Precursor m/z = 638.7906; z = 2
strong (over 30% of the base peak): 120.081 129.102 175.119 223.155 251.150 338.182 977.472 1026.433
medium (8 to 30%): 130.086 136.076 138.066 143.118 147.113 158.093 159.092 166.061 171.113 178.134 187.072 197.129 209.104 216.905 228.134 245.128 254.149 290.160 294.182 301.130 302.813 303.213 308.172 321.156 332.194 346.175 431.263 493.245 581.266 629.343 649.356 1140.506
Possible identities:
- HLGMAADQDYR, probability 0.99
Mods: none
Calculated monoisotopic mass: 1275.5666 Da
Precursor error: +0.0 ppm
Matched intensity: 47%
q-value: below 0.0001
Matched peaks:
175.119: y1
338.182: y2
581.266: y4
1026.433: y9
251.150: b2
308.172: b3
158.093: y1-NH3
321.156: y2-NH3
290.160: b3-H2O
223.155: a2
143.118: int(LG-CO)
171.113: int(LG)
187.072: int(AD)
136.076: Y immonium

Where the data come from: Species listed for the study: Candida albicans and Proteus mirabilis HI4320. Protein digestion was performed with trypsin. MS used: Q Exactive HF.